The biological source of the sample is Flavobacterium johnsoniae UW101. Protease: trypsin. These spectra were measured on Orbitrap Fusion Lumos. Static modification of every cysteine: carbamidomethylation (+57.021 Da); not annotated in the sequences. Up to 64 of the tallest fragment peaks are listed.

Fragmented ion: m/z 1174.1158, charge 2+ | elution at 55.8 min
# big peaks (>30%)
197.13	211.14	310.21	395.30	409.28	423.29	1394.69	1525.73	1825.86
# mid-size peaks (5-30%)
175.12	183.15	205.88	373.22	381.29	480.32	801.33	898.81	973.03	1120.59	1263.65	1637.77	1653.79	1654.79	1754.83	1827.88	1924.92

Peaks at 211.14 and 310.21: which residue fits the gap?
A difference of 99.07 is observed; it matches valine (V), residue mass 99.07.

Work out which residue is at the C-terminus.
Arginine (R)

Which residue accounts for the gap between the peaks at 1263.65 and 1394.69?
The two peaks differ by 131.04; this matches methionine (M), residue mass 131.04.

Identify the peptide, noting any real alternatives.
IPVIVATQMME[+14.0157]TMITSLTPTR
Reliability: 0.90

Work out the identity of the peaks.
ion	m/z
y1	175.12
a2	183.15
int(PV)	197.13
b2	211.14
b3	310.21
y3	373.22
a4	395.30
int(PVIV)	409.28
b4	423.29
int(PVIVA)	480.32
y10	1120.59
y11	1263.65
y12	1394.69
y13	1525.73
y14	1653.79
y14 isotope	1654.79
y15	1754.83
y16	1825.86
y17	1924.92